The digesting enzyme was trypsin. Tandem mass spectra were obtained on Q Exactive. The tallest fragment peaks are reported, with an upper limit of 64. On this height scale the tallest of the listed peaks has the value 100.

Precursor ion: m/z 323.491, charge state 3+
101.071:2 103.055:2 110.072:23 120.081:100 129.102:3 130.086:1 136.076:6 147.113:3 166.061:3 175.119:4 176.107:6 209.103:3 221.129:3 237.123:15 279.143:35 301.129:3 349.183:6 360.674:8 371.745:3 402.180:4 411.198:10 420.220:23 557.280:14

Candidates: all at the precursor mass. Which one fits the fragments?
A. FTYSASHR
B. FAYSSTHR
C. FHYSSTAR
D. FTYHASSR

(D)
Matched b and y ions stand at 5 for A, 2 for B, 2 for C and 7 for D.

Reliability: very strong, 99%
Assigned peaks: 175.12 [y1+] | 349.18 [y3+] | 420.22 [y4+] | 557.28 [y5+] | 279.14 [y5++] | 360.67 [y6++] | 411.20 [y7++] | 221.13 [a2+] | 209.10 [internal HA] | 301.13 [internal YH] | 402.18 [internal TYH] | 110.07 [immonium H] | 120.08 [immonium F] | 136.08 [immonium Y]